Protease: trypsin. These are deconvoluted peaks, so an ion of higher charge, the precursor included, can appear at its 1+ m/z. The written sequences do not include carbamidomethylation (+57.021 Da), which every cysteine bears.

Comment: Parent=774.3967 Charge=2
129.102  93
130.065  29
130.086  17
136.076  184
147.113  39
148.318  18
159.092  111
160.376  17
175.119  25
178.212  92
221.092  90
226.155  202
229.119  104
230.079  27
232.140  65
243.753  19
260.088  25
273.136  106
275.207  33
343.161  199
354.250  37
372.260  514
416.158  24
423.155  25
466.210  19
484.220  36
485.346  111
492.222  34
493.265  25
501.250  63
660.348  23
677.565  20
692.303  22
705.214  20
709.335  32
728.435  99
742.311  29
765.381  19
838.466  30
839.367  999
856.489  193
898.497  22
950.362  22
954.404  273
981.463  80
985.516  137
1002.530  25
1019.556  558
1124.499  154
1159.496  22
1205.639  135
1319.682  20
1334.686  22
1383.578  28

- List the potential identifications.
  LDNWYQNELPKK (very strong)

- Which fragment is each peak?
  1019.556 (y8), 372.260 (y3), 226.155 (internal PK), 343.161 (b3), 856.489 (y7), 136.076 (imm. Y), 1205.639 (y9), 159.092 (imm. W), 485.346 (y4), 229.119 (b2), 728.435 (y6), 129.102 (y1-H2O), 147.113 (y1), 354.250 (y3-H2O), 275.207 (y2), 709.335 (y11-NH3++), 838.466 (y7-H2O), 230.079 (internal DN), 1002.530 (y8-NH3), 416.158 (internal DNW), 660.348 (y10++), 1159.496 (b9-NH3), 692.303 (b5), 1319.682 (y10), 765.381 (parent-H2O++), 130.086 (y1-NH3)

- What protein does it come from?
  SFRICE_001936 (SFRICE_001936, A0A2H1WIL2, Spodoptera frugiperda), residues 138 to 149; it is shared, with other genes numbering 2.

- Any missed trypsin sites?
  Cleavage did not occur after K11; the total is 1.